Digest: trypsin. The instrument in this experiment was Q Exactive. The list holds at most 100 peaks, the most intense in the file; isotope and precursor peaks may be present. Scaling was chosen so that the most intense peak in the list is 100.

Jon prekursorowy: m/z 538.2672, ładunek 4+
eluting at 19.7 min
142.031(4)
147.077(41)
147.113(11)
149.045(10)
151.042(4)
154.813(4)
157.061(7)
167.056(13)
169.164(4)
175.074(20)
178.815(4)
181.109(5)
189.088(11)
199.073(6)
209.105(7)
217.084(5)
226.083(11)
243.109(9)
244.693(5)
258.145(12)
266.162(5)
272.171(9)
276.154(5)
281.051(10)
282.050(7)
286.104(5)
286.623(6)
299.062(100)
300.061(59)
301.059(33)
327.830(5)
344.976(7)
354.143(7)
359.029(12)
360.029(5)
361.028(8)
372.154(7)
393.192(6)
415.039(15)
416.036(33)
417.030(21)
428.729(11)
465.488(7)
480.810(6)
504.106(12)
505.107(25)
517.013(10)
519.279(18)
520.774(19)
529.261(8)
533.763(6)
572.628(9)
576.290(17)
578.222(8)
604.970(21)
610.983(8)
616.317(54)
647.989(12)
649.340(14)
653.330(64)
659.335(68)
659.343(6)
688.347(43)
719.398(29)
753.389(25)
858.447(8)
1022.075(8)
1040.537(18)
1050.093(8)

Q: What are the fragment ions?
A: 147.113 y1; 276.154 y2; 519.279 y5; 719.398 y7; 428.729 y8²⁺; 1040.537 y10; 520.774 y10²⁺; 649.340 y12²⁺; 753.389 y14²⁺; 616.317 y17³⁺; 659.335 y18³⁺; 688.347 y19³⁺; 175.074 b2; 327.830 b9³⁺; 258.145 y2-H2O; 576.290 y11-H2O²⁺; 858.447 y16-NH3²⁺; 157.061 b2-H2O; 286.104 b3-H2O; 147.077 a2; 533.763 precursor-H2O⁴⁺; 181.109 AH-CO internal; 189.088 SE-CO internal; 199.073 SE-H2O internal; 209.105 AH internal; 217.084 SE internal; 243.109 NQ internal; 266.162 HK internal; 354.143 ENQ-H2O internal; 372.154 ENQ internal

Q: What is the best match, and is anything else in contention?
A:
  SSENQVAHKEPSHSIAATEK (confidence 99%)

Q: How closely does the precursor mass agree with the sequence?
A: Computed m/z 538.2673, giving -0.1 ppm error.